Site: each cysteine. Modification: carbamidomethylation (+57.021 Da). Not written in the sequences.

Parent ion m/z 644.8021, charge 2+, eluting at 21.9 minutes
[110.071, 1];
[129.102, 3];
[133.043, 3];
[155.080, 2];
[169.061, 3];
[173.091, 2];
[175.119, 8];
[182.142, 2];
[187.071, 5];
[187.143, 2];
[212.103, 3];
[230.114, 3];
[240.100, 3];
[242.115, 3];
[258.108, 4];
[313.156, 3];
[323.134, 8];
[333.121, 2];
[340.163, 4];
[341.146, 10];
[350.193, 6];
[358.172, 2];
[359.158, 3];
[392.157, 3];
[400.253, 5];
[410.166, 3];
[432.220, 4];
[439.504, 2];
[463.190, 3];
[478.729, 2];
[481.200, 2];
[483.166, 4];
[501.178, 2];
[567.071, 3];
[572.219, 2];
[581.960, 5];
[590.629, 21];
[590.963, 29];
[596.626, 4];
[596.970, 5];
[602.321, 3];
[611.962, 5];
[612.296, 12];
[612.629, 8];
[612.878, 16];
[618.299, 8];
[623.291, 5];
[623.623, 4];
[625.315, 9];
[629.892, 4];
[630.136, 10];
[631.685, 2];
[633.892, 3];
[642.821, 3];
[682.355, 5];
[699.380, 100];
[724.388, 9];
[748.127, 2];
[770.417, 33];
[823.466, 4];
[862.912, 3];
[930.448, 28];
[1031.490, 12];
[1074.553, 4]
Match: EGATCAPGLQER
Probability correct: 0.99
Modifications: only the fixed ones | Elemental formula: C51H85N17O20S | Backbone bonds with an ion: 8 of 11 | Protein's organism: Toxoplasma gondii | Measured neutral mass: 1287.590 Da | Order not fixed by the main ion series: E1-G2, G8-L9, Q10-E11
Peak annotations: 175.119 -> y1 +R, 432.220 -> y3 +QE, 602.321 -> y5 +GL, 699.380 -> y6 +P, 350.193 -> y6++, 770.417 -> y7 +A, 930.448 -> y8 +C, 1031.490 -> y9 +T, 187.071 -> b2 +EG, 258.108 -> b3 +A, 359.158 -> b4 +T, 682.355 -> y6-NH3, 169.061 -> b2-H2O, 240.100 -> b3-H2O, 341.146 -> b4-H2O, 501.178 -> b5-H2O, 572.219 -> b6-H2O, 230.114 -> a3, 155.080 -> internal PG, 173.091 -> internal AT, 333.121 -> internal ATC, 133.043 -> imm(C(cam))

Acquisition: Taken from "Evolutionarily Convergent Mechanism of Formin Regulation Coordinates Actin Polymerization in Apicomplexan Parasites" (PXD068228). The sample was taken from Toxoplasma gondii ME49. Digestion protease: trypsin. Instrument | Orbitrap Eclipse.